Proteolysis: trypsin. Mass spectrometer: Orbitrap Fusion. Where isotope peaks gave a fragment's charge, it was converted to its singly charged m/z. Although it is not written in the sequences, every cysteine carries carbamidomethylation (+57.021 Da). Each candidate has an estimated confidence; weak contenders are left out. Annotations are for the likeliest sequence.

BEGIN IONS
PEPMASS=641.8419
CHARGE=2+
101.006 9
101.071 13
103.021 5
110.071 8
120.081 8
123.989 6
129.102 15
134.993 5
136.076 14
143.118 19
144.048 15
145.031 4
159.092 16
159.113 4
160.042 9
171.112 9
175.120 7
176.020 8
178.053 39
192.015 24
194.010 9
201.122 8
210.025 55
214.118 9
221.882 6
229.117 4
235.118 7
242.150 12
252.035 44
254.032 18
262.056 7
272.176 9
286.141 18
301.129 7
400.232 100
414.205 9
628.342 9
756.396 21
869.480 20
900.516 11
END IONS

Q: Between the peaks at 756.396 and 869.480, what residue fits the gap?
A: The match is leucine or isoleucine (L/I): gap 113.084, residue mass 113.084.

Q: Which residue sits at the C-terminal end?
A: Arginine, symbol R.

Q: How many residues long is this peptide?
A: Residue count: 12.

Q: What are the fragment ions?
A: y4 = 400.232, y7 = 756.396, y8 = 869.480, b3 = 286.141, immonium Q = 101.071, b4 = 414.205, y6 = 628.342, y1 = 175.120

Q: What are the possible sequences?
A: {"DGLQLQLDPGAR": "99%"}

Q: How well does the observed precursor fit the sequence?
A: By calculation the m/z is 641.8411, which means an error of +1.2 ppm.

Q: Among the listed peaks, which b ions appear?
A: b3 and b4.